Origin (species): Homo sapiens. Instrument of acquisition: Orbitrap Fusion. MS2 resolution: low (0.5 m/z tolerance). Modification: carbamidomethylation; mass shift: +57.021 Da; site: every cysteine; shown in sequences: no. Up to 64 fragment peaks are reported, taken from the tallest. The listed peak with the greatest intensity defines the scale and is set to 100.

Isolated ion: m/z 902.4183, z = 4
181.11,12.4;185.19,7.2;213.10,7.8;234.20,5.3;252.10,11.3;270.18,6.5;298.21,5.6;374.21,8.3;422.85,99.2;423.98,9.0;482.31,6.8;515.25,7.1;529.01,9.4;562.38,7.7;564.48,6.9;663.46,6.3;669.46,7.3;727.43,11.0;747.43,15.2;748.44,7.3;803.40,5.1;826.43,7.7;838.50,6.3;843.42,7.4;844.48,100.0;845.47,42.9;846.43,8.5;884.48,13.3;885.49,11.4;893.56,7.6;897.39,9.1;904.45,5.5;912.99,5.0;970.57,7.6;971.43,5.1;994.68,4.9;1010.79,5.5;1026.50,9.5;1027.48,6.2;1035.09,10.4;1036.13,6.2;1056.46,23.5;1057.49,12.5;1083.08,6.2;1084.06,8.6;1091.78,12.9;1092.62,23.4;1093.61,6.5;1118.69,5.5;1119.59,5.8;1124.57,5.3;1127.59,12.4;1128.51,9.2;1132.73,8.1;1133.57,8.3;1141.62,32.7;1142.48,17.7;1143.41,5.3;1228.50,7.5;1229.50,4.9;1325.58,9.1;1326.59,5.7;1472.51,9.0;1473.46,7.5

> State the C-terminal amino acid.
Arginine, symbol R.

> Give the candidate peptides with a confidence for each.
* NFSR(+10.01)PDGLEDSEDSK(+8.01)EDENVPTAPDPPSQHLR(+10.01) - 99%

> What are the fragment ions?
y7: 844.48
y7++: 422.85
y7 13C: 845.47
b10 or b20++: 1141.62
y9: 1056.46
y6: 747.43
b19++: 1091.78
y9 13C: 1057.49
y10: 1127.59
b6: 727.43
b18++: 1035.09
b9: 1026.50
y9++: 529.01
y10 13C: 1128.51
y12: 1325.58
b8: 897.39
b13: 1472.51
y6++: 374.21
b20-H2O++: 1132.73
y7-H2O: 826.43
b17++: 970.57
b13 13C: 1473.46
y6 13C: 748.44
y1: 185.19
b4: 515.25
y10++: 564.48
y12++: 663.46
b19-H2O++: 1083.08
b9 13C: 1027.48
y12 13C: 1326.59
y2: 298.21
a2: 234.20
b10-NH3: 1124.57
b16++: 912.99